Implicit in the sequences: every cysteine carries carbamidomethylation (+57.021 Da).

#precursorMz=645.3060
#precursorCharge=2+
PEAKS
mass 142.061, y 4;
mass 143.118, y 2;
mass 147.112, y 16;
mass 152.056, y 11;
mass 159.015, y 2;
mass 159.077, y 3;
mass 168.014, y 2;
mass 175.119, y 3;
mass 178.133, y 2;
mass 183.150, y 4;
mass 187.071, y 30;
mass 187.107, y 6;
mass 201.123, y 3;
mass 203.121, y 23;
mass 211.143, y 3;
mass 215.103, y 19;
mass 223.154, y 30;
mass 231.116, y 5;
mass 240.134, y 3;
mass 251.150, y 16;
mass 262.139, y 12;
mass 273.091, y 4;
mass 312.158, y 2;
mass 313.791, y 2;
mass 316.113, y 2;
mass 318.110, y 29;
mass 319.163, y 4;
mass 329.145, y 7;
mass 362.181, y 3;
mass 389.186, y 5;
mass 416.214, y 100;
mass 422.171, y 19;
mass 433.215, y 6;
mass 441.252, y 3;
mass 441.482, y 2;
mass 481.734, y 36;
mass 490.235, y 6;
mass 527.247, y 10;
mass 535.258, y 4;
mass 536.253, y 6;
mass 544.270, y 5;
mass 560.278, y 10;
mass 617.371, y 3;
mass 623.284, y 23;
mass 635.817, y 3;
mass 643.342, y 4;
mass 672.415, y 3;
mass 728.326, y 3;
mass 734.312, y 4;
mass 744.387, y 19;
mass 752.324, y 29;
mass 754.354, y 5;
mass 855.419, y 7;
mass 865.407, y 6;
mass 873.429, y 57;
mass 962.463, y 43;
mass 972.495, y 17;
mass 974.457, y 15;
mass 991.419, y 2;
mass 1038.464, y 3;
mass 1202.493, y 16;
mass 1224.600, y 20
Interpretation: GEMVETVQPGDK
Confidence: 99%
Formula: C53H88N14O21S
Precursor mass error: +0.4 ppm
Bonds covered: 10 of 11
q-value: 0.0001
Taxon: Caenorhabditis elegans
Precursor neutral mass: 1288.597 Da
Order not fixed by the main ion series: G1-E2
Fragment annotation: y1 147.112, a2 159.077, b2 187.071, int(TV) 201.123, int(MV-CO) 203.121, int(MV) 231.116, y2 262.139, b3 318.110, y3 319.163, y4 416.214, y5-NH3 527.247, y5 544.270, y6 643.342, b7-H2O 728.326, y7 744.387, y8-H2O 855.419, y8 873.429, y9 972.495

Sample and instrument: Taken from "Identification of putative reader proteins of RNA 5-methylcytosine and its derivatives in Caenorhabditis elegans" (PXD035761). Source species: Caenorhabditis elegans. Sample details: material: whole worm lysate, RNA bait pulldown; time: gravid adult; medium: NGM plates with E. coli HB101. Digest: trypsin. MS/MS acquired on Q Exactive. These are deconvoluted peaks, so an ion of higher charge, the precursor included, can appear at its 1+ m/z.